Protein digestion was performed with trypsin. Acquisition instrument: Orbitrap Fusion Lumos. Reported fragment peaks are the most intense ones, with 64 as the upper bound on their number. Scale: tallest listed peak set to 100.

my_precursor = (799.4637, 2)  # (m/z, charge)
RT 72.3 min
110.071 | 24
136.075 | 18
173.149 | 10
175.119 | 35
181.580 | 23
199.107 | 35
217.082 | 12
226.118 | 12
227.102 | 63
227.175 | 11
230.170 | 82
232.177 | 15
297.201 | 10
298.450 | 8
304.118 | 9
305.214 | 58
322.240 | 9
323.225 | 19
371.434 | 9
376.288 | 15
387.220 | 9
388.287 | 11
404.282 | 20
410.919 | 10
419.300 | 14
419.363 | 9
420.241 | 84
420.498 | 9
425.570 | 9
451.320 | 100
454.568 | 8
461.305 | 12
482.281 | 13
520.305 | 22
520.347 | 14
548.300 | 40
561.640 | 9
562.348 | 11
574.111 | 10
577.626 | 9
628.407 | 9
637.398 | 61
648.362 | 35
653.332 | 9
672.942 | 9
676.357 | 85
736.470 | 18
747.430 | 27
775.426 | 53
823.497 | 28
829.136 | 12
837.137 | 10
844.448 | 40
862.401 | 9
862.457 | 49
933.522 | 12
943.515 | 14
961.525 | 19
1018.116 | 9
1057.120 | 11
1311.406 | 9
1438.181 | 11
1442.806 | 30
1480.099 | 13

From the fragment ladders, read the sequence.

The precursor, m/z 799.4637 with charge state 2+, has neutral mass 1596.913 Da.

Reading from the C-terminal end, the y series starts at water plus a proton (19.018):
y1 451.320: +432.302 = K(+304.21)
y2 637.398: +186.078 = W
y3 736.470: +99.072 = V
y4 823.497: +87.027 = S
Delta (MH+ - last y): 774.42 = an open gap

From a start of one proton (1.007), the b ions read from the N-terminal end:
b1 420.241: +419.234 = D with the terminal +304.21
b2 548.300: +128.059 = Q
b3 676.357: +128.057 = Q
b4 775.426: +99.069 = V
b5 862.457: +87.031 = S
b6 961.525: +99.068 = V
(MH+ - H2O) less the final b ion: 618.38 = a gap (could be K(+304.21) + W, in either order)

The spectrum matches (tmtpro)-DQQVSVWK(tmtpro), whose calculated mass is 1596.912 Da.

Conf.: 99%
Annotated peaks:
305.214  intact tag
420.241  b1
451.320  y1
520.305  a2
548.300  b2
637.398  y2
648.362  a3
676.357  b3
736.470  y3
747.430  a4
775.426  b4
823.497  y4
844.448  b5-H2O
862.457  b5
943.515  b6-H2O
961.525  b6